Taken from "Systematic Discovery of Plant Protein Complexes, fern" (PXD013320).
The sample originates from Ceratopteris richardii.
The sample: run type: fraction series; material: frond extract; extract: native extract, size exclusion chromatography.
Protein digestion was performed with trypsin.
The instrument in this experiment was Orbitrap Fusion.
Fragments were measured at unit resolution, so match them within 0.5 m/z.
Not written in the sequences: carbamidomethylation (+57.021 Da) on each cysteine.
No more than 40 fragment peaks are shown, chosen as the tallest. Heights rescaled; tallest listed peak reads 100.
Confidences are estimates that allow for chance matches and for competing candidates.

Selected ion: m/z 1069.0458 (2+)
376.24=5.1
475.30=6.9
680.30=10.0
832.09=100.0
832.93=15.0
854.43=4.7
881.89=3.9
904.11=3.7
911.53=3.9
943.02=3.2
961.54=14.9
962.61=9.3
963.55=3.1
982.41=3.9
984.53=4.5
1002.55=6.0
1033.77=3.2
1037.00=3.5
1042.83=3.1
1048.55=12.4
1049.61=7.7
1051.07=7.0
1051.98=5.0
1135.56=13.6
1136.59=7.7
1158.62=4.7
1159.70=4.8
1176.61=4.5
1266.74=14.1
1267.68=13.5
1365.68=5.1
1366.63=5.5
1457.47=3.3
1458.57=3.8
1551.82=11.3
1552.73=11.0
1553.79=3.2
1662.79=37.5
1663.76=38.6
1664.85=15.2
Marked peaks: 680.30 = y6; 961.54 = y9 +PAI; 1048.55 = y10 +S; 1135.56 = y11 +S; 1266.74 = y12 +M; 1365.68 = y13 +V; 1551.82 = y15 +GE; 1002.55 = b10; 1176.61 = b12 +SS; 854.43 = b9-NH3; 1158.62 = b12-H2O; 962.61 = y9 iso1; 1049.61 = y10 iso1; 1136.59 = y11 iso1; 1267.68 = y12 iso1; 1366.63 = y13 iso1; 1552.73 = y15 iso1
Candidates, best first:
  GLQSTVGEVMSSPAISLFADK (fairly high)
Modifications: none; Intensity explained: 36%; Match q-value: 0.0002; Precursor neutral mass: 2136.077 Da; Residues the ladder does not order: G1-V6, G7-E8, P13-I15, S16-K21